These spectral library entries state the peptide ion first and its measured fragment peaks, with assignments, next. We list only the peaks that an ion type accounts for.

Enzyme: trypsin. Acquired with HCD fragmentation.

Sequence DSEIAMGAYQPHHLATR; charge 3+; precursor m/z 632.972
110.07: 5 H immonium
136.08: 24 Y immonium
157.13: 3 internal IA-CO
175.07: 13 a2
175.09: 8 internal AM-CO
175.12: 18 y1
185.06: 23 b2-H2O
185.13: 4 internal IA
189.07: 3 internal MG
189.09: 2 internal SE-CO
199.07: 10 internal SE-H2O
203.07: 15 b2
203.09: 3 internal AM
207.12: 2 internal PH-CO
215.14: 8 internal EI-CO
217.08: 5 internal SE
235.12: 6 internal PH
243.13: 6 internal EI
260.11: 21 internal AMG
276.16: 4 y2
292.13: 18 internal YQ
304.11: 2 a3
314.10: 57 b3-H2O
314.17: 2 internal EIA
330.17: 2 internal SEI
331.14: 9 internal AMGA
332.11: 34 b3
347.21: 11 y3
363.17: 6 internal AYQ
367.71: 6 y6 2+
407.23: 2 y7-H2O 2+
416.24: 16 y7 2+
420.19: 2 internal GAYQ
423.17: 5 internal MGAY
445.19: 7 b4
460.29: 13 y4
471.26: 4 y8-H2O 2+
471.75: 11 y8-NH3 2+
485.26: 2 internal PHHL
498.22: 3 b5-H2O
516.23: 4 b5
561.79: 8 y9 2+
597.35: 24 y5
617.32: 3 y11-NH3 2+
625.83: 25 y11 2+
691.35: 17 y12 2+
726.86: 19 y13 2+
727.36: 20 y13 2+ iso1
734.41: 10 y6
783.41: 3 y14 2+
783.90: 5 y14 2+ iso1
814.44: 3 y7-NH3
831.46: 100 y7
942.50: 5 y8-NH3
959.52: 13 y8
1122.58: 9 y9
1193.63: 2 y10
1250.65: 9 y11
Chance of being right: 0.99

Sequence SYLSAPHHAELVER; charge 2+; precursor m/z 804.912
110.07: 27 H immonium
112.09: 5 R-NH3 immonium
136.08: 12 Y immonium
158.09: 6 y1-NH3
159.08: 3 internal SA
169.10: 4 internal AP
175.12: 60 y1
207.13: 7 internal PH-CO
215.14: 4 internal EL-CO
223.11: 34 a2
235.12: 18 internal PH
243.13: 8 internal EL
251.10: 40 b2
254.15: 7 internal LSA-H2O
272.16: 9 internal LSA
287.14: 4 y2-NH3
304.16: 100 y2
346.18: 3 b3-H2O
364.19: 10 b3
372.18: 4 internal PHH
427.23: 7 y7 2+
433.21: 10 b4-H2O
451.22: 6 b4
495.76: 12 y8 2+
504.25: 5 b5-H2O
516.32: 6 y4
535.29: 4 y9-H2O 2+
544.29: 29 y9 2+
579.80: 6 y10 2+
614.32: 3 y11-H2O 2+
623.32: 9 y11 2+
645.36: 7 y5
679.86: 7 y12 2+
685.34: 3 internal PHHAEL
716.40: 21 y6
756.37: 4 b7
761.40: 4 y13 2+
795.90: 5 precursor-H2O 2+
796.40: 8 precursor-NH3 2+
853.46: 35 y7
865.44: 4 a8
893.43: 3 b8
990.52: 12 y8
1087.57: 62 y9
1158.61: 10 y10
1245.64: 20 y11
1358.71: 6 y12
Chance of being right: 0.99

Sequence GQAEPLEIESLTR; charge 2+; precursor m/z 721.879
158.09: 4 a2
169.06: 17 b2-NH3
175.12: 21 y1
183.15: 15 internal PL-CO
186.09: 57 b2
187.14: 7 internal LT-CO
201.09: 9 internal AE
201.12: 4 internal SL
211.15: 9 internal PL
215.14: 9 internal LT
217.08: 8 internal ES
240.10: 4 b3-NH3
243.14: 12 internal LE
257.13: 30 b3
276.17: 3 y2
340.19: 6 internal EPL
358.17: 3 a4
369.14: 7 b4-NH3
386.17: 5 b4
476.29: 9 y4
529.30: 9 y9 2+
605.33: 11 y5
707.34: 3 b7-H2O
718.41: 16 y6
847.46: 16 y7
960.53: 9 y8
1039.59: 3 y9-H2O
1040.56: 3 y9-NH3
1057.59: 100 y9
1168.63: 3 y10-H2O
1186.63: 11 y10
1257.68: 17 y11
Chance of being right: 0.99

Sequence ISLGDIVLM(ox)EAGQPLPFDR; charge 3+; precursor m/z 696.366
120.08: 67 F immonium
129.07: 9 internal AG
143.12: 6 internal LG-CO
171.11: 6 internal LG
173.13: 18 a2
175.12: 40 y1
183.11: 6 b2-H2O
183.15: 25 internal PL-CO
185.17: 15 internal IV-CO
186.09: 8 internal GQ
201.12: 22 b2
211.14: 12 internal PL
213.16: 15 internal IV
217.14: 9 internal PF-CO
226.12: 4 internal QP
229.12: 8 internal DI
245.13: 7 internal PF
257.13: 6 internal AGQ
258.15: 4 internal SLG
261.13: 7 internal LM(ox)
267.64: 6 y4 2+
277.09: 15 internal M(ox)E
286.14: 12 internal LGD
348.12: 5 internal M(ox)EA
373.17: 6 internal SLGD
390.17: 7 internal LM(ox)E
399.23: 4 internal LGDI
427.73: 5 y7-H2O 2+
437.22: 5 y3
468.25: 10 b5-H2O
486.26: 11 b5
517.24: 9 y4-NH3
534.27: 62 y4
581.33: 5 b6-H2O
599.34: 7 b6
647.35: 4 y5
680.40: 7 b7-H2O
698.42: 40 b7
727.39: 5 y6-NH3
744.41: 100 y6
811.50: 8 b8
912.46: 6 y8-NH3
929.49: 29 y8
1000.51: 10 y9
1129.57: 9 y10
Chance of being right: 0.99

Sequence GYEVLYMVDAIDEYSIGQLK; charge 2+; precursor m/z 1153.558
129.10: 84 y1-H2O
130.09: 25 y1-NH3
136.08: 100 Y immonium
147.11: 44 y1
193.10: 28 a2
221.09: 28 b2
260.20: 13 y2
300.16: 20 internal DAI
350.14: 48 b3
445.28: 29 y4
449.21: 24 b4
562.29: 13 b5
1052.52: 25 y9
1165.62: 15 y10
1351.69: 19 y12
1450.74: 16 y13
1581.78: 18 y14
1744.86: 12 y15
Chance of being right: 0.90

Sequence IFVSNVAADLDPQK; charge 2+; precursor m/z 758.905
120.08: 100 F immonium
129.10: 78 y1-H2O
130.09: 18 y1-NH3
147.11: 36 y1
233.17: 67 a2
242.15: 7 internal VAA
261.16: 73 b2
275.17: 9 y2
285.16: 8 internal NVA
300.16: 17 internal ADL
301.15: 15 internal VSN
372.23: 91 y3
487.26: 14 y4
600.34: 14 y5
786.40: 19 y7
857.44: 45 y8
956.51: 15 y9
1013.54: 15 b10-NH3
1070.55: 12 y10
1157.58: 29 y11
1256.66: 16 y12
Chance of being right: 0.99